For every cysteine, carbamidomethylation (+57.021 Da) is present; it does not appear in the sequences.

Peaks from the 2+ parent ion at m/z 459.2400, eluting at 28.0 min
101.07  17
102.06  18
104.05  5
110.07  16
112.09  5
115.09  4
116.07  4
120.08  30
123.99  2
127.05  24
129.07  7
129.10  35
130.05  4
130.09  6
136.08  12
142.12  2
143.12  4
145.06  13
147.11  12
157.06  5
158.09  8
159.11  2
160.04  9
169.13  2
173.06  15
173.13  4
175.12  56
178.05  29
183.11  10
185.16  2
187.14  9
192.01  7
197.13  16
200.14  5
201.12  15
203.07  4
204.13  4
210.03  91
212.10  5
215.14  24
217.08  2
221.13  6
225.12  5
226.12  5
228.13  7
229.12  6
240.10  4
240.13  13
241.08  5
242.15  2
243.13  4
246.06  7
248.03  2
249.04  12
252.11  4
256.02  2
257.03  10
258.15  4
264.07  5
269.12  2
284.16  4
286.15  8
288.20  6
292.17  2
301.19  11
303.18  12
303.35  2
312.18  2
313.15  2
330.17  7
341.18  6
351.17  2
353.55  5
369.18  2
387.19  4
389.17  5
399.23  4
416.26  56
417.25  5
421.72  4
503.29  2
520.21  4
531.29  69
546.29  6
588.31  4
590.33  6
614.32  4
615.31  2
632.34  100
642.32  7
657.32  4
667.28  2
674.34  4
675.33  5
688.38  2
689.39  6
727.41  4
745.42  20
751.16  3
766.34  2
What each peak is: y1 +R (175.12), y2 +Q (303.18), y3 +L (416.26), y4 +D (531.29), y5 +T (632.34), y6 +L (745.42), b2 +GD (173.06), b4 +LT (387.19), y1-NH3 (158.09), y2-NH3 (286.15), y3-NH3 (399.23), y5-H2O (614.32), y6-H2O (727.41), y7-H2O++ (421.72), b4-H2O (369.18), a2 (145.06), a3 (258.15), internal-DLT (330.17), immonium Q (101.07), immonium R-NH3 (112.09)
Best hit: GDLTDLQR
Match probability: 99%
Molecular formula: C37H64N12O15; Calculated mass: 916.4614 Da; Explained intensity: 39%; Bonds covered: 6 of 7; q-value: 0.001; Neutral mass: 916.465 Da; Residues whose order the peaks leave open: G1-D2

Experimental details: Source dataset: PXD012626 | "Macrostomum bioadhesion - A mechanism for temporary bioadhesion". The material is from Macrostomum lignano. Sample conditions: strain: DV1; material: tail tissue; extract: deglycosylated. Digestion protease: trypsin. The instrument in this experiment was Q Exactive; ions were fragmented by HCD.